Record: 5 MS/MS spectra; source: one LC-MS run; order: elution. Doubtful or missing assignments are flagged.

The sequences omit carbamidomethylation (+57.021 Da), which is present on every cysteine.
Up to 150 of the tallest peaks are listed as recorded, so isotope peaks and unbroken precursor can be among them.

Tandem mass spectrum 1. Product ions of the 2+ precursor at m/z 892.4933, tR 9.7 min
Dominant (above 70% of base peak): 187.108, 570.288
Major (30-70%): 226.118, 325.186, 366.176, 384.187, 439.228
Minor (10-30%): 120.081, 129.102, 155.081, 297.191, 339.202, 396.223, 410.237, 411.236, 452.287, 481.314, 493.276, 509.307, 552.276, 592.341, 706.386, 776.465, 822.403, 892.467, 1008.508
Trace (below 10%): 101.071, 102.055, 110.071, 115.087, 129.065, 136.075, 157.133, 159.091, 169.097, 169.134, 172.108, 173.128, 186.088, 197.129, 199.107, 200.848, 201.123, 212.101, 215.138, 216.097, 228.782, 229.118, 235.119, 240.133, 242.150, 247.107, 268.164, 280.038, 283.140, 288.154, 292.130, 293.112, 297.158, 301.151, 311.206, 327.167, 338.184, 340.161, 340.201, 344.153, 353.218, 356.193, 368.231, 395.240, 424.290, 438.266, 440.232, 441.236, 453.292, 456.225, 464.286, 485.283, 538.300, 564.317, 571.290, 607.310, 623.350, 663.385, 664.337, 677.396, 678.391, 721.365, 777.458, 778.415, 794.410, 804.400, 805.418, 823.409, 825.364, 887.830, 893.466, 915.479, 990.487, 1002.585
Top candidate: ALPGAVPAVPGAGGVPGAGTPA
Confidence: 0.90
Matched peaks: 157.133 a2, 169.097 y2-H2O, 186.088 GAG internal, 187.108 y2, 226.118 PGA internal, 268.164 LPG internal, 283.140 PGAG internal, 288.154 y3, 311.206 a4, 325.186 PGAV internal, 327.167 y4-H2O, 339.202 b4, 340.161 PGAGG internal, 384.187 PGAGT internal, 410.237 b5, 439.228 PGAGGV internal, 440.232 PGAGGV internal 13C, 441.236 PGAGGV internal 13C2, 481.314 a6, 493.276 PGAVPA internal, 509.307 b6, 552.276 y7-H2O, 570.288 y7, 571.290 y7 13C, 677.396 b8, 776.465 b9, 1008.508 y13

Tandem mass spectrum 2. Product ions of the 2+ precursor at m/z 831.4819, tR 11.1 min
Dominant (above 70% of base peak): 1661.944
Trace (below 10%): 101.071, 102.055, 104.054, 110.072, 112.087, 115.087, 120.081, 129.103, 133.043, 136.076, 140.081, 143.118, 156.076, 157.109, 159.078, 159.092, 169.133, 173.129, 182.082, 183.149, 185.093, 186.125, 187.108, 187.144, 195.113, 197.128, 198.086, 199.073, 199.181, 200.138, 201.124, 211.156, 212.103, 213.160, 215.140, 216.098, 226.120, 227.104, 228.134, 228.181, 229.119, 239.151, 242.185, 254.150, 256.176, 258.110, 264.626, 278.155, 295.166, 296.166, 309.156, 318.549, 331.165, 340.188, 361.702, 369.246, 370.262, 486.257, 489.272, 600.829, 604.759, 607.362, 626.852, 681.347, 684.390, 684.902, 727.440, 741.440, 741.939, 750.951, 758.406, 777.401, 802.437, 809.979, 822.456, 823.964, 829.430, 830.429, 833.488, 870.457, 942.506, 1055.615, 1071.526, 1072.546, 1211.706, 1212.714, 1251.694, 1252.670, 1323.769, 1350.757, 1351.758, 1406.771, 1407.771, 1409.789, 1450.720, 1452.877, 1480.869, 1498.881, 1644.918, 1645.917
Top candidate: RVPNYQALLRGVLY
Confidence: 0.60
Matched peaks: 101.071 imm(Q), 112.087 imm(R-NH3), 136.076 imm(Y), 182.082 y1, 228.181 a2, 239.151 b2-NH3, 256.176 b2, 295.166 y2, 296.166 y2 13C, 607.362 y5, 684.390 b12++, 758.406 b6, 829.430 b7, 942.506 b8, 1055.615 b9, 1211.706 b10, 1212.714 b10 13C, 1251.694 b11-NH3, 1350.757 b12-NH3, 1351.758 b12-NH3 13C, 1406.771 y12, 1407.771 y12 13C, 1452.877 a13, 1480.869 b13, 1661.944 p

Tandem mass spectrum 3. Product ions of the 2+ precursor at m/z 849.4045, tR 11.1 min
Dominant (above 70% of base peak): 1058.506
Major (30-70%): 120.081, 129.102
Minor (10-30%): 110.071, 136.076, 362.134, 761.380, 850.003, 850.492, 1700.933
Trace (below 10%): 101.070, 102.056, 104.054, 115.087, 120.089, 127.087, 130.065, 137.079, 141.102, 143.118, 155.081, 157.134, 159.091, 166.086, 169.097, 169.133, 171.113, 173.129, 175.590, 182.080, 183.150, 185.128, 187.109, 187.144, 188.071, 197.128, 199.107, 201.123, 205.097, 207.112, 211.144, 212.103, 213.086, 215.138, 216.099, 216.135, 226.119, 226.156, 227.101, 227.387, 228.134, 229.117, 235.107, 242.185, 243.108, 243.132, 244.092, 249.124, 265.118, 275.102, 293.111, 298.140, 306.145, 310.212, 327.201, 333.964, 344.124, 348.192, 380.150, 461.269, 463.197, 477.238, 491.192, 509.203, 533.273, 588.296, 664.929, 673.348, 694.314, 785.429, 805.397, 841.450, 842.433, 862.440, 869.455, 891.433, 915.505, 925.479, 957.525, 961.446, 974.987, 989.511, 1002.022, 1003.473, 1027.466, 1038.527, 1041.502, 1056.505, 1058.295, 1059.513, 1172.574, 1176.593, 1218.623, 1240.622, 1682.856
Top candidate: EYSFIPAEPMGGRPF
Confidence: 0.99
Matched peaks: 102.056 a1, 104.054 imm(M), 120.081 imm(F), 136.076 imm(Y), 137.079 imm(Y) 13C, 141.102 PA-CO internal, 166.086 y1, 169.097 PA internal, 183.150 IP-CO internal, 199.107 EP-CO internal, 207.112 SF-CO internal, 211.144 IP internal, 227.101 EP internal, 235.107 SF internal, 265.118 a2, 275.102 b2-H2O, 293.111 b2, 298.140 PAE internal, 348.192 SFI internal, 362.134 b3-H2O, 380.150 b3, 509.203 b4-H2O, 533.273 y5, 761.380 y7, 961.446 y9, 1041.502 y10-NH3, 1058.506 y10, 1059.513 y10 13C

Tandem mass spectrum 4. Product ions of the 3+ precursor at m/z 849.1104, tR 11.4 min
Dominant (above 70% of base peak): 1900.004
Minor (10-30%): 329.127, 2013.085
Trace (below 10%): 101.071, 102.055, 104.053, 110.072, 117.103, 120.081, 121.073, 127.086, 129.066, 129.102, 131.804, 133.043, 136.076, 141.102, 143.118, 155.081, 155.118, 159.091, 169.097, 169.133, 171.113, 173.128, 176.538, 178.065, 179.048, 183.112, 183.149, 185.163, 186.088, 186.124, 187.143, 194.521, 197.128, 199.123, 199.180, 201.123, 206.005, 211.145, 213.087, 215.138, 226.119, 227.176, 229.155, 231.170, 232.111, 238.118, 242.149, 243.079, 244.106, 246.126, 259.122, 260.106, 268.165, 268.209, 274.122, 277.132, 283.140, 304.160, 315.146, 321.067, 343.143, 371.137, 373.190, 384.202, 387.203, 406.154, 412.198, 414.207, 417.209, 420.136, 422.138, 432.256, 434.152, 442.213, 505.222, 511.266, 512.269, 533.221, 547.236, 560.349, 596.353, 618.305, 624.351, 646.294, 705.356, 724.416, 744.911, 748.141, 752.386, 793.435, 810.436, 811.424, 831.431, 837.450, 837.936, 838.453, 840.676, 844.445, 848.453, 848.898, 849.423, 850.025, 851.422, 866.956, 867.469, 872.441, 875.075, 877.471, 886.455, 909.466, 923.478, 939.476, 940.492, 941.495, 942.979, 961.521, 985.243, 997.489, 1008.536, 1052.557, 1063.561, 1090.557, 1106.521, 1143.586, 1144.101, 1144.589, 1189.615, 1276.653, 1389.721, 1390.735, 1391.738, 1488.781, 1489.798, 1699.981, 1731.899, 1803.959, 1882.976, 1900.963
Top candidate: VCCLLPAGWVLSHLESYKKRE
Confidence: 0.99
Matched peaks: 101.071 AG-CO internal, 102.055 imm(E), 110.072 imm(H), 129.066 AG internal, 133.043 imm(C(cam)), 136.076 imm(Y), 141.102 PA-CO internal, 159.091 imm(W), 169.097 PA internal, 173.128 LS-CO internal, 183.112 LS-H2O internal, 183.149 LP-CO internal, 199.180 LL-CO internal, 201.123 LS internal, 211.145 LP internal, 226.119 PAG internal, 227.176 LL internal, 232.111 a2, 244.106 GW internal, 246.126 CL-CO internal, 260.106 b2, 274.122 CL internal, 304.160 y2, 321.067 CC internal, 387.203 CLL internal, 412.198 PAGW internal, 414.207 AGWV internal, 420.136 b3, 432.256 y3, 434.152 CCL internal, 505.222 a4, 511.266 PAGWV internal, 512.269 PAGWV internal 13C, 533.221 b4, 547.236 CCLL internal, 560.349 y4, 618.305 a5, 624.351 PAGWVL internal, 646.294 b5, 744.911 y12++, 810.436 y6, 837.936 y13++, 939.476 y7, 1052.557 y8, 1143.586 y19++, 1189.615 y9, 1276.653 y10, 1389.721 y11, 1390.735 y11 13C, 1391.738 y11 13C2, 1488.781 y12, 1489.798 y12 13C, 1731.899 y14, 1882.976 y16-NH3, 1900.004 y16, 2013.085 y17

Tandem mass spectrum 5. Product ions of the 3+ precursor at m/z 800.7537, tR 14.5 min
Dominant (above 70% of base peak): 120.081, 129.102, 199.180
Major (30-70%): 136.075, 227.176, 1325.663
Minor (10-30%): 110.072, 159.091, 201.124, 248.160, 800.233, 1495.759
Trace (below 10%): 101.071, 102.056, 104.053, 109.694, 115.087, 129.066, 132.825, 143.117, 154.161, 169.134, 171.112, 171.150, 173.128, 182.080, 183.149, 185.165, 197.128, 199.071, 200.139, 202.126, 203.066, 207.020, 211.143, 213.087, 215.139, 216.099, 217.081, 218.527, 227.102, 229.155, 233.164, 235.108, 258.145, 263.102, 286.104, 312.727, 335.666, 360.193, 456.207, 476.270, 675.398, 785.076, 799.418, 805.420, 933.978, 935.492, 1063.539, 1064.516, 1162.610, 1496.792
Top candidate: LLFDSESIGIYVQEMAKLDTK
Confidence: 0.90
Matched peaks: 101.071 imm(Q), 102.056 imm(E), 104.053 imm(M), 120.081 imm(F), 129.102 y1-H2O, 136.075 imm(Y), 143.117 IG-CO internal, 171.112 IG internal, 173.128 SI-CO internal, 199.071 SE-H2O internal, 199.180 a2, 200.139 AK internal, 201.124 SI internal, 202.126 SI internal 13C, 203.066 DS internal, 217.081 SE internal, 227.176 b2, 235.108 FD-CO internal, 248.160 y2, 258.145 SIG internal, 263.102 FD internal, 476.270 y4, 675.398 y6, 935.492 y8, 1063.539 y9, 1162.610 y10, 1325.663 y11, 1495.759 y13

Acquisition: Species: Mus musculus. The study asks whether raised plasma GLP-1 and PYY after bariatric surgery come from changes in gut hormone production. Peptides were profiled in stomach, intestinal regions and pancreas of mice after vertical sleeve gastrectomy or sham surgery. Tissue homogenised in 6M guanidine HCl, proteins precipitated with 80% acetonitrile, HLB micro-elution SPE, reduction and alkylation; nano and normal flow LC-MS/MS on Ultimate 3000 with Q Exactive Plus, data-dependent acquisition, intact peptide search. Experimental condition: extract: 80% acetonitrile supernatant, HLB solid phase extraction, reduced and alkylated peptides. Undigested sample; no protease applied.